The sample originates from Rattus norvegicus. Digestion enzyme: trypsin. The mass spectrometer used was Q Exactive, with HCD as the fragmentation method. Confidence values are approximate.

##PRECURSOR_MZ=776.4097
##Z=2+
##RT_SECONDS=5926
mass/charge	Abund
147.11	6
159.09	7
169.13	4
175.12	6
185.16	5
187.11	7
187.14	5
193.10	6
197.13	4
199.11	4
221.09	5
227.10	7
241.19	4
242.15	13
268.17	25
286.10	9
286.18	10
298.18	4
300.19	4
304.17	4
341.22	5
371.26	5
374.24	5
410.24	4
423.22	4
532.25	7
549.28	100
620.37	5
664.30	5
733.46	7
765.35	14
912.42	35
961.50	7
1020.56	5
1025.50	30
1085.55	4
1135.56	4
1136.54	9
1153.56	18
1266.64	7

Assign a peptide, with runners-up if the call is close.
VSVIQLFTDPNYR (99%)

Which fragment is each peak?
175.12 is y1, 187.11 is b2, 242.15 is IQ internal, 268.17 is b3-H2O, 286.18 is b3, 300.19 is SVI internal, 341.22 is VIQ internal, 532.25 is y4-NH3, 549.28 is y4, 664.30 is y5, 765.35 is y6, 912.42 is y7, 1025.50 is y8, 1135.56 is y9-H2O, 1136.54 is y9-NH3, 1153.56 is y9, 1266.64 is y10

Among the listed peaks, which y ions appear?
y1, y4, y5, y6, y7, y8, y9 and y10.

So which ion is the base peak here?
The annotation at m/z 549.28 is y4, which stands for the last 4 residues (PNYR), charge 1+.

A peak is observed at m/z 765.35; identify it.
That's y6 at m/z 765.35, in other words the last 6 residues (TDPNYR), charge 1+.

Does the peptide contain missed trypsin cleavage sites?
No missed sites.